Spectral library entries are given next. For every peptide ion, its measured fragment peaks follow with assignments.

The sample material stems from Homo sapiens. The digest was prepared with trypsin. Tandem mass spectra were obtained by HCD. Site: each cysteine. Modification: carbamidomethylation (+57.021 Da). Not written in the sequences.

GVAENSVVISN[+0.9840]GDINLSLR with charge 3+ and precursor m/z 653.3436
136.076 20
147.112 12
157.096 20 b2
159.092 15
173.128 15 int IS-CO
175.119 21 y1
177.102 12
185.165 6
187.144 15
201.087 6 int AE
201.123 15 int IS
215.138 4
228.133 6 b3
246.155 10
265.067 15
277.118 5
283.141 5 int NSV-H2O
288.083 10 int N[+0.9840]GD
288.202 4 y2
301.150 4 int NSV
315.130 6 int AEN
357.102 10
375.115 18 int SN[+0.9840]GD
375.234 34 y3
412.182 12
483.218 10
488.319 21 y4
503.254 13
545.284 19 y10^2
558.253 13 b6
560.277 68
571.250 5
600.296 5
602.362 71 y5
617.363 27
619.289 5
622.281 6
639.305 13 b7-H2O
640.292 16 b7-NH3
657.315 10 b7
659.344 51
670.409 5
683.315 4
715.443 40 y6
738.372 5 b8-H2O
739.368 12 b8-NH3
756.386 6 b8
757.385 11
817.471 5
822.413 23
828.767 4
830.472 15 y7
851.366 6
887.493 35 y8
906.815 4
984.502 4 y9-H2O
994.446 10
1002.521 53 y9
1007.489 4
1071.545 12 b11
1089.551 100 y10
1141.508 5
1202.621 31 y11
1301.705 13 y12
Confidence in the match: very high

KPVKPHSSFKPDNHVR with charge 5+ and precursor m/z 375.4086
130.106 9
141.066 15
169.133 52 int PV-CO
175.119 41 y1
187.108 9
197.128 16 int PV
206.127 21 y3^2
213.085 14 int PD
225.098 8 int HS
226.154 13 b2
228.170 8 int VK
235.118 52 int PH
246.120 15
246.461 14 y6^3
254.634 9 y4-NH3^2
263.148 24 y4^2
274.187 42 y2
276.171 11 int FK
280.171 15
320.660 11 y5^2
325.223 8 b3
360.674 16 y6-NH3^2
363.213 18 int KPH
369.187 100 y6^2
370.205 14
372.205 19
372.404 8
411.246 21 y3
419.231 13
428.229 8
428.478 12
432.482 31
432.732 38
432.982 36
436.985 88
437.237 100
440.736 8
441.888 15 y11^3
442.227 17 y11^3+i
443.231 21
462.281 14 int VKPH
468.238 12
468.572 13
474.240 31 y12^3
475.231 31
482.267 8
504.784 8 b9^2
505.282 9 b9^2+i
511.264 9
516.939 16 y13^3
525.289 59 y4
549.963 8 y14^3
550.291 15
585.291 9 y10-NH3^2
593.801 39 y10^2
640.315 47 y5
662.326 16 y11^2
684.346 13 int PHSSFK
702.345 14 y12-NH3^2
710.855 28 y12^2
720.348 9 y6-NH3
737.367 83 y6
880.469 8
1186.584 8 y10
Confidence in the match: very high